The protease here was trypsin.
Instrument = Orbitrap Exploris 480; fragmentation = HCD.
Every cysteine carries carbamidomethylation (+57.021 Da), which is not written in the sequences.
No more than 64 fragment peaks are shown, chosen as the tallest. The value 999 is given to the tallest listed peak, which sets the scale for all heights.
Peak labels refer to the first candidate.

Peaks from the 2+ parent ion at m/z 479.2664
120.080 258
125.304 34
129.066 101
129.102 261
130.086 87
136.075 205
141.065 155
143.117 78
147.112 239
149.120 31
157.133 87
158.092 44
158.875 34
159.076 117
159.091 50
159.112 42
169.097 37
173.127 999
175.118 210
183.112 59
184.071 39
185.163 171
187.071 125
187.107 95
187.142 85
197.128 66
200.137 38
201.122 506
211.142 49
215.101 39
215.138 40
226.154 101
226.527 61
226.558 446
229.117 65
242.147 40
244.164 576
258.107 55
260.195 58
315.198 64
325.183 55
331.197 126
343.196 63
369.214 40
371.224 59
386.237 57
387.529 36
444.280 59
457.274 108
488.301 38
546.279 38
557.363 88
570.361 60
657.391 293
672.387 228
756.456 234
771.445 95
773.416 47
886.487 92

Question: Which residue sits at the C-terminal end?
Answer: Lysine (K).

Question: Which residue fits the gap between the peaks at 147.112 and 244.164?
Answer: The step is 97.052; proline (P) has residue mass 97.053 and matches it.

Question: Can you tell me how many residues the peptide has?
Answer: Residue count: 9.

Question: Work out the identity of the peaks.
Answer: 129.102 -> y1-H2O | 130.086 -> y1-NH3 | 147.112 -> y1 | 159.076 -> a2 | 187.071 -> b2 | 226.154 -> y2-H2O | 244.164 -> y2 | 331.197 -> y3 | 386.237 -> y7 2+ | 444.280 -> y4 | 557.363 -> y5 | 672.387 -> y6 | 886.487 -> y8

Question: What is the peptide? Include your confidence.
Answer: ADVDLLSPK (0.99)

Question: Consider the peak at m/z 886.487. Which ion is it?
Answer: m/z 886.487: y8, the last 8 residues (DVDLLSPK), charge 1+.

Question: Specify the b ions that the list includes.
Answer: b2.